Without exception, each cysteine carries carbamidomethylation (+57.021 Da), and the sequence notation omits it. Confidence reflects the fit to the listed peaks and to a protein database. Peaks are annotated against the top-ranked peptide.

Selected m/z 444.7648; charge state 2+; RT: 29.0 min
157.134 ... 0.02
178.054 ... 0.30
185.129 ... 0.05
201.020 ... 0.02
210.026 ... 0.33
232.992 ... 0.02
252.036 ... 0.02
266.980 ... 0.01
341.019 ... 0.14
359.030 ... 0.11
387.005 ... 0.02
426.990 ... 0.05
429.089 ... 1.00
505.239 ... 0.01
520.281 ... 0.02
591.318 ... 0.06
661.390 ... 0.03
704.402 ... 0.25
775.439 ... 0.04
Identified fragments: 520.281 y4; 591.318 y5; 704.402 y6; 775.439 y7; 185.129 b2; 157.134 a2
Top candidate: IALAMIEK (near certain, 99%)
Mods: none
Formula: C40H73N9O11S
Calculated monoisotopic mass: 887.5150 Da
Mass error: +0.0 ppm
Share of listed intensity explained: 17%
Cleavages seen: 4 of 7
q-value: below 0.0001
Order not shown by the fragments: M5-K8

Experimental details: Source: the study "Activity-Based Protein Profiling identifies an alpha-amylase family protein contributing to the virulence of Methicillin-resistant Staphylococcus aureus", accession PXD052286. Sample from Staphylococcus aureus. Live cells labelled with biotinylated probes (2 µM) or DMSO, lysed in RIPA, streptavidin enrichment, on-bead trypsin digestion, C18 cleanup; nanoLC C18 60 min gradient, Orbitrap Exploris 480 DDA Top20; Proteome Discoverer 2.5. Conditions of this sample: strain: USA300 JE2; material: cells; medium: tryptic soy agar with 100 mM MgCl2; time: 24 h growth; extract: streptavidin enrichment of probe-labelled proteins. The sample was digested using trypsin. Fragmentation | CID.